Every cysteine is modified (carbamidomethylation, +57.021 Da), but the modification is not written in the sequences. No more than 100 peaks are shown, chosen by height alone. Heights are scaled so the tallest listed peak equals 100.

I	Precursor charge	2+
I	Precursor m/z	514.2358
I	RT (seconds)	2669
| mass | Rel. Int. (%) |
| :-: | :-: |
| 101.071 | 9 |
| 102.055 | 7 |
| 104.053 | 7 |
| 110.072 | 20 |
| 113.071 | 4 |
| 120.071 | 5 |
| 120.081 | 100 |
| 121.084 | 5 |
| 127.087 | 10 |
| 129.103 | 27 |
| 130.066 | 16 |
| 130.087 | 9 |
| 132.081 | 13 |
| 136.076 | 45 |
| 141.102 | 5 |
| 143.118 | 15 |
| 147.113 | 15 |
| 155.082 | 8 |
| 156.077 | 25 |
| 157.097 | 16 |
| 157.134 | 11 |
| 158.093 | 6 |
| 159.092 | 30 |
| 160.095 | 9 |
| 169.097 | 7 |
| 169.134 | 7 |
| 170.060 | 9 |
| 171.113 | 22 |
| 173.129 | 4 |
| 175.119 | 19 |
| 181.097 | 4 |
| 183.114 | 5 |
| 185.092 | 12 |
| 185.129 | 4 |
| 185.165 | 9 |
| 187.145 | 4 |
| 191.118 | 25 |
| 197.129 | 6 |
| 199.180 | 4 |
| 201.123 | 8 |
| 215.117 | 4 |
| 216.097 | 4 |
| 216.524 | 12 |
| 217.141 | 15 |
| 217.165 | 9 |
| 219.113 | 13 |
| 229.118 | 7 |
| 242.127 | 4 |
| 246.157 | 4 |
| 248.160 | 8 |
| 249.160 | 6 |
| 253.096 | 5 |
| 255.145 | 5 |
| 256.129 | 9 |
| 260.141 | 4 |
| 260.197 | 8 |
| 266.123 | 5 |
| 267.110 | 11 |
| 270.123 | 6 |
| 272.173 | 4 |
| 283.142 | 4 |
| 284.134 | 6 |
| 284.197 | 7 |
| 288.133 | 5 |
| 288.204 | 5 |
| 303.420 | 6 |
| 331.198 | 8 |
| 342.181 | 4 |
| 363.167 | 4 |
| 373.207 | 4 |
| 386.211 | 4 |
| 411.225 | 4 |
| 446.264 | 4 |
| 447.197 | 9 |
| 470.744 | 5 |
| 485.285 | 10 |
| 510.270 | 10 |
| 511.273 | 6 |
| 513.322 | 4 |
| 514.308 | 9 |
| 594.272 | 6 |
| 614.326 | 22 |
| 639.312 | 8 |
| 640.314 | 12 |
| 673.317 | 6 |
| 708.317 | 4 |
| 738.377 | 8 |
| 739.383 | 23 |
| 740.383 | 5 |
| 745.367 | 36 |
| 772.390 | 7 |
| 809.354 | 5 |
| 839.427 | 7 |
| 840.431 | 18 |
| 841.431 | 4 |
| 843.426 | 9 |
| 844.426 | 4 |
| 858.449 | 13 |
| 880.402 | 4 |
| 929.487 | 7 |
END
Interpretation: FATNFYQH
Confidence: very likely, 95%
Could also be: nothing close
Formula: C49H62N12O13 | Monoisotopic mass: 1026.4559 Da | Intensity explained: 29% | Cleavages seen: 7 of 7 | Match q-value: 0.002 | Source protein: Antithrombin-III (Serpinc1, P32261) | Position in protein: 91-98 | Protein's organism: Mus musculus | Neutral mass: 1026.457 Da | Stretches of unproven order: none
Annotation:
101.07	imm. Q
110.07	imm. H
120.08	imm. F
121.08	imm. F iso1
136.08	imm. Y
156.08	y1
191.12	a2
219.11	b2
266.12	y2-H2O
267.11	y2-NH3
284.13	y2
363.17	int. TNF
447.20	y3
594.27	y4
708.32	y5
809.35	y6
880.40	y7

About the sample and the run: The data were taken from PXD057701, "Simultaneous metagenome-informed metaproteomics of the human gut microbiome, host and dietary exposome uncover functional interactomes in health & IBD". The study's record names Homo sapiens and Mus musculus. Protein digestion was performed with trypsin. Method used for fragmentation: HCD.